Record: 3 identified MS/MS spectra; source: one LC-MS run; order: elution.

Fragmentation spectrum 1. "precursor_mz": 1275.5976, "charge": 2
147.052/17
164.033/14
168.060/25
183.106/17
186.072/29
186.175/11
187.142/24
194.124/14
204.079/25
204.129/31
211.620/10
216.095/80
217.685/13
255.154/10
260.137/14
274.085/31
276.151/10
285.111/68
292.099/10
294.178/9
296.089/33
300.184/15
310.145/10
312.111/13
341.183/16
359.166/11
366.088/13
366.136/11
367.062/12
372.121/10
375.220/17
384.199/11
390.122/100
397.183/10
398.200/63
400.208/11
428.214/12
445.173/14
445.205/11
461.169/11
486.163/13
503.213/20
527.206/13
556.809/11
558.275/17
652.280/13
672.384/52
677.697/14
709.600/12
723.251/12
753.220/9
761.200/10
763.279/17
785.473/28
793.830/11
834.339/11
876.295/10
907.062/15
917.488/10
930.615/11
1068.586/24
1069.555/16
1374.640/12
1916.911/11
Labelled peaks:
  276.15 y2+ +EK
  375.22 y3+ +V
  672.38 y6+ +PSL
  785.47 y7+ +L
  1068.59 y10+ +PAD
  1916.91 y17+
  216.10 b2+ +SQ
  503.21 b4+ +C[+71.0371]I
  763.28 b6+ +ME
  834.34 b7+ +A
  372.12 b3-H2O+
  300.18 SLV internal
  445.21 IMEA internal
  461.17 MEAE internal
Ranked matches:
1) SQC[+71.0371]IMEAEFDEKPADLPSLVEK (0.90)

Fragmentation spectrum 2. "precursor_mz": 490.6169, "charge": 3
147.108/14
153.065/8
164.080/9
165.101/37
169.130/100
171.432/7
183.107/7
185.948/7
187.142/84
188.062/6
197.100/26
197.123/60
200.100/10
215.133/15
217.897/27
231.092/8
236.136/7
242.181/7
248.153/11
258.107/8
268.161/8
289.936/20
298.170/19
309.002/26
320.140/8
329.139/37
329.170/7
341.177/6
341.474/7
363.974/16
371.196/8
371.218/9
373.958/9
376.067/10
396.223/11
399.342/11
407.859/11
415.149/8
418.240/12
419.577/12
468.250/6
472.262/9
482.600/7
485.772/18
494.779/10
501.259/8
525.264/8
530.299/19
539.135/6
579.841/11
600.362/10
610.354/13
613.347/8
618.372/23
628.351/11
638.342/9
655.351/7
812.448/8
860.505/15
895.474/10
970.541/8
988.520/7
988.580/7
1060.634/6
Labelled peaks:
  147.11 y1+ +K
  248.15 y2+ +T
  618.37 y5+ +KEL
  860.51 y7+ +EL
  988.58 y8+ +Q
  494.78 y8++
  530.30 y9++ +A
  579.84 y10++ +V
  628.35 y11++ +P
  215.13 b2+ +LT
  610.35 b6+
  472.26 y4-H2O+
  600.36 y5-H2O+
  970.54 y8-H2O+
  485.77 y8-H2O++
  197.12 b2-H2O+
  187.14 a2+
  268.16 PVA internal
  298.17 TPV internal
  329.14 AQE internal
  371.22 ELK internal
  396.22 PVAQ internal
  525.26 PVAQE internal
  638.34 PVAQEL internal
Ranked matches:
1) LTPVAQELKELTK (0.95)

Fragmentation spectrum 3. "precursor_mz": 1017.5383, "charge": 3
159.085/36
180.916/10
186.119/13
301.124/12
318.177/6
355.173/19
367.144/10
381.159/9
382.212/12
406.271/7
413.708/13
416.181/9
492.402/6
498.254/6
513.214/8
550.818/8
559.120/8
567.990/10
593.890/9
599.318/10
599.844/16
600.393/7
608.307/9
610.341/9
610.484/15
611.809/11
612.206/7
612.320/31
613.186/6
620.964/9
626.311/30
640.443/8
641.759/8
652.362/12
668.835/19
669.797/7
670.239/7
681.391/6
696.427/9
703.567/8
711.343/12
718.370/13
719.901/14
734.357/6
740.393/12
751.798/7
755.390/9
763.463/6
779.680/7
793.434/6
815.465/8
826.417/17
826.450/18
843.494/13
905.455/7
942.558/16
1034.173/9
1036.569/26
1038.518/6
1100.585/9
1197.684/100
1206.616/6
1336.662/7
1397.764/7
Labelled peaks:
  843.49 y7+
  942.56 y8+ +V
  550.82 y10++ +SA
  1197.68 y11+ +P
  1397.76 y13+ +EA
  498.25 b5+
  826.42 b8+ +LQS
  1036.57 b10+ +PI
  1336.66 b12+ +WN
  826.45 y7-NH3+
  905.46 b9-H2O+
  318.18 VFA internal
  626.31 PASELQ internal
Ranked matches:
1) IPASELQSPIWNVFAEAPSAVLENLKAR (0.90)

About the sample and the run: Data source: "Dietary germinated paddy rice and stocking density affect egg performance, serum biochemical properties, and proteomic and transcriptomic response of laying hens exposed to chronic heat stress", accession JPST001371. Organism of origin: Gallus gallus. Serum proteins reduced with DTT, alkylated with iodoacetamide, trypsin-digested; nanoLC on C18 (30 min gradient) coupled to Bruker impact II Q-TOF, positive-mode CID MS/MS; each sample injected in triplicate. The proteins had been digested by trypsin.